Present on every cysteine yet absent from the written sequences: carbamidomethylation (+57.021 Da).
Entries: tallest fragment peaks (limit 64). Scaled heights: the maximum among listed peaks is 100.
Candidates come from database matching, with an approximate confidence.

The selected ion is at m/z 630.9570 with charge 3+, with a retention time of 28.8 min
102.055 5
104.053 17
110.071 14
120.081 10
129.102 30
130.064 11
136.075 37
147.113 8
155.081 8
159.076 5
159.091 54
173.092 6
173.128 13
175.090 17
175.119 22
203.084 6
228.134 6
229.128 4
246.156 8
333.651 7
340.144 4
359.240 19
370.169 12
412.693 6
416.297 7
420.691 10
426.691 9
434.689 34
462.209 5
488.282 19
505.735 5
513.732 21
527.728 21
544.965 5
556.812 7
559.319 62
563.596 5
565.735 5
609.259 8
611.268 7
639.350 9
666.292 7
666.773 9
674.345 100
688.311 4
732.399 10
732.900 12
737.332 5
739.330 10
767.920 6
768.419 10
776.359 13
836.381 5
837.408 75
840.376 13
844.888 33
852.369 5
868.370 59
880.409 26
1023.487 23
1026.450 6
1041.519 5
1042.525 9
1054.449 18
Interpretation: MAHRDQEWYDAEIAR
Conf.: firm
PTMs: none | Theoretical neutral mass: 1889.8479 Da | Protein match: Coiled-coil domain-containing protein 50 (CCDC50, Q8IVM0) | Organism: Homo sapiens | Precursor neutral mass: 1889.849 Da | Stretches of unproven order: R4-D5
What each peak is:
102.055 5 imm E
104.053 17 imm M
110.071 14 imm H
120.081 10 none
129.102 30 none
130.064 11 none
136.075 37 imm Y
147.113 8 none
155.081 8 none
159.076 5 none
159.091 54 imm W
173.092 6 none
173.128 13 none
175.090 17 a(2)+
175.119 22 y(1)+
203.084 6 b(2)+
228.134 6 none
229.128 4 y(2)-NH3+
246.156 8 y(2)+
333.651 7 none
340.144 4 b(3)+
359.240 19 y(3)+
370.169 12 b(6)++
412.693 6 none
416.297 7 none
420.691 10 none
426.691 9 none
434.689 34 b(7)++
462.209 5 none
488.282 19 y(4)+
505.735 5 none
513.732 21 none
527.728 21 b(8)++
544.965 5 none
556.812 7 none
559.319 62 y(5)+
563.596 5 y(13)+++
565.735 5 none
609.259 8 b(9)++
611.268 7 b(5)+
639.350 9 none
666.292 7 none
666.773 9 b(10)++
674.345 100 y(6)+
688.311 4 none
732.399 10 none
732.900 12 none
737.332 5 none
739.330 10 b(6)+
767.920 6 none
768.419 10 none
776.359 13 y(12)++
836.381 5 y(13)-NH3++
837.408 75 y(7)+
840.376 13 a(7)+
844.888 33 y(13)++
852.369 5 none
868.370 59 b(7)+
880.409 26 y(14)++
1023.487 23 y(8)+
1026.450 6 a(8)+
1041.519 5 none
1042.525 9 none
1054.449 18 b(8)+

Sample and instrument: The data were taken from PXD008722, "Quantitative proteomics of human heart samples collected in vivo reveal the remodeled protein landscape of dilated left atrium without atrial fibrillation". Biological source: Homo sapiens. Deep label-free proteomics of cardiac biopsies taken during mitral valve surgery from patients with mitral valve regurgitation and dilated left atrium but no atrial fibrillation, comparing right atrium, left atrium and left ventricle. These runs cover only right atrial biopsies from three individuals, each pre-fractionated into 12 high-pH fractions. Recorded for this sample: material: right atrium biopsy; clinical group: mitral valve regurgitation; fraction: 9. The sample was digested using trypsin. Tandem mass spectra were obtained on Q Exactive by means of HCD fragmentation.